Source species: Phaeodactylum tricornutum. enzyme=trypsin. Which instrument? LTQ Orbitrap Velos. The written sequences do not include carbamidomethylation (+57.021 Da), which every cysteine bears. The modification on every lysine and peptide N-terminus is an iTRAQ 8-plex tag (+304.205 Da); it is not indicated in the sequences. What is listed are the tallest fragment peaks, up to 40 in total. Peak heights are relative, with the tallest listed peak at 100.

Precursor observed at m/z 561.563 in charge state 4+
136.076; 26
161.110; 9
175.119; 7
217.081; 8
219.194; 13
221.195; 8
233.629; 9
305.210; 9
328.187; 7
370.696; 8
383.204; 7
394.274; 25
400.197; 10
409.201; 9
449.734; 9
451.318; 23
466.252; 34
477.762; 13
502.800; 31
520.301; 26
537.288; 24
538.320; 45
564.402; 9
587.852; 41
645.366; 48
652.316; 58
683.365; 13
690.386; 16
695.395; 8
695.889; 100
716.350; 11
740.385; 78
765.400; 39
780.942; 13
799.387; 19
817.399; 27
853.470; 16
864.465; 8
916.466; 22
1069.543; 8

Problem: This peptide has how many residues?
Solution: A total of 15 residues.

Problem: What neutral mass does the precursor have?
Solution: The expression (m/z − 1.00728) × 4 evaluates to 2242.223 Da.

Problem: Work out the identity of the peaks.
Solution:
136.076,imm(Y)
217.081,internal TD
305.210,intact tag
451.318,y1
502.800,y5++
520.301,b3
538.320,y6++
587.852,y7++
645.366,y8++
683.365,b4
695.889,y9++
740.385,b5
780.942,y11++
853.470,b6
1069.543,b8

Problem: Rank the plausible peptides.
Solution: {"TGGYGITDVAWRNPK": 0.99}

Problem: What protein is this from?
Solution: Photosynthesis system II assembly factor Ycf48/Hcf136-like domain-containing protein (PTTT1_LOCUS40653, A0A8J9SFF9), residues 333 to 347.

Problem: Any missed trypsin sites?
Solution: Yes, 1: after R12.

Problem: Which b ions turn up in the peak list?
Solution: b3, b4, b5, b6 and b8.

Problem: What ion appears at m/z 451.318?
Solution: The ion at m/z 451.318 is y1, corresponding to the last residue (K), charge 1+.